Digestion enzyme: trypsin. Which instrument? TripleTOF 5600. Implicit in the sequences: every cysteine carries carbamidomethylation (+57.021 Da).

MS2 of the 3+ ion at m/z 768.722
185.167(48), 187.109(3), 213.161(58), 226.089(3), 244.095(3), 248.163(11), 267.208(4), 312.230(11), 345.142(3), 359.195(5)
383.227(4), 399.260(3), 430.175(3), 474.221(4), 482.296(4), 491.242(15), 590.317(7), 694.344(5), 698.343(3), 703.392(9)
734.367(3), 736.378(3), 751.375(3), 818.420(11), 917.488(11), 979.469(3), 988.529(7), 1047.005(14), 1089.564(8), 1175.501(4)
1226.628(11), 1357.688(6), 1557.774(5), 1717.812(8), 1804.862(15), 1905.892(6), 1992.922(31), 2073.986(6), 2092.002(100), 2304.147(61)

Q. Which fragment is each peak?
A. 248.163 = y2 +TK | 491.242 = y4 +NE | 590.317 = y5 +V | 703.392 = y6 +L | 818.420 = y7 +D | 917.488 = y8 +V | 988.529 = y9 +A | 1089.564 = y10 +T | 1226.628 = y11 +H | 1357.688 = y12 +M | 1557.774 = y14 +SL | 1717.812 = y15 +C | 1804.862 = y16 +S | 1905.892 = y17 +T | 1992.922 = y18 +S | 2092.002 = y19 +V | 213.161 = b2 +LV | 312.230 = b3 +V | 399.260 = b4 +S | 694.344 = b13²⁺ | 359.195 = y3-H2O | 474.221 = y4-NH3 | 2073.986 = y19-H2O | 482.296 = b5-H2O | 185.167 = a2 | 2304.147 = precursor | 187.109 = int(VS) | 345.142 = int(NET)

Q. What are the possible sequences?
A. LVVSTSCSLMHTAVDLVNETK
Match confidence: very high, 99%

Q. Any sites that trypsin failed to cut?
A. The peptide contains none.